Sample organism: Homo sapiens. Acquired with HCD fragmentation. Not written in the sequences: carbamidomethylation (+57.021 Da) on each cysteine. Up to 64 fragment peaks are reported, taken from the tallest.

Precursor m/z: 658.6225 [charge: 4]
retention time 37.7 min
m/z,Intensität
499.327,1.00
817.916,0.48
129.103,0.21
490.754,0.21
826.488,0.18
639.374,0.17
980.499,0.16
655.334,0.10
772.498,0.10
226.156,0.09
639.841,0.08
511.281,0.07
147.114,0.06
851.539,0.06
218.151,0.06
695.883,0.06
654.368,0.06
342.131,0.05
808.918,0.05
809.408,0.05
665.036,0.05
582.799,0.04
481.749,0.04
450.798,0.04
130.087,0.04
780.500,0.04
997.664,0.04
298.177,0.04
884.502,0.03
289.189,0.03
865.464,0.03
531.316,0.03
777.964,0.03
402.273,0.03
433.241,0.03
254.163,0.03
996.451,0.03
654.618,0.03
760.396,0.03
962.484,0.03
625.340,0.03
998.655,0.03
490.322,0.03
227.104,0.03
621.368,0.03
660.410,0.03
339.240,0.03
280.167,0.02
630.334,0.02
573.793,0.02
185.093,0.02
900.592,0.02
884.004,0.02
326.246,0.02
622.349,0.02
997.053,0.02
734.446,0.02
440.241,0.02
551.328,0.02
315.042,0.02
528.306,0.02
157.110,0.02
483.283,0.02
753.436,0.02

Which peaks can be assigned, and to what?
{"y1 +K": 147.114, "y2 +A": 218.151, "y3 +A": 289.189, "y4 +I": 402.273, "y5 +E": 531.316, "y7 +IK": 772.498, "y8 +K": 900.592, "y8²⁺": 450.798, "y9²⁺ +P": 499.327, "y11²⁺ +ED": 621.368, "y13²⁺ +LL": 734.446, "y14²⁺ +S": 777.964, "y15²⁺ +P": 826.488, "y15³⁺": 551.328, "y16²⁺ +D": 884.004, "y18²⁺ +PE": 997.053, "y18³⁺": 665.036, "b2 +RP": 254.163, "b3 +W": 440.241, "b4 +A": 511.281, "b5 +K": 639.374, "b7 +PE": 865.464, "b7²⁺": 433.241, "b8 +D": 980.499, "b8²⁺": 490.754, "b10²⁺ +PS": 582.799, "b12²⁺ +LL": 695.883, "b13²⁺ +E": 760.396, "b14²⁺ +D": 817.916, "y1-H2O": 129.103, "y1-NH3": 130.087, "y9-H2O²⁺": 490.322, "b5-NH3": 622.349, "b8-H2O": 962.484, "b8-H2O²⁺": 481.749, "b10-H2O²⁺": 573.793, "b11-H2O²⁺": 630.334, "b14-H2O²⁺": 808.918, "b14-NH3²⁺": 809.408, "a4": 483.283, "precursor-NH3⁴⁺": 654.368, "internal-PS": 185.093, "internal-KP": 226.156, "internal-PE": 227.104, "internal-PSL-H2O": 280.167, "internal-PSL": 298.177, "internal-PKI": 339.240, "internal-PED": 342.131, "internal-PSLLED": 655.334, "precursor-NH3⁴⁺ M+1": 654.618, "y16²⁺ M+1": 884.502}

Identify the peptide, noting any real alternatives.
* RPWAKPEDPSLLEDPKIKEIAAK - 99%

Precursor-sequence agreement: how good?
m/z (calc) = 658.6181; error = +6.7 ppm.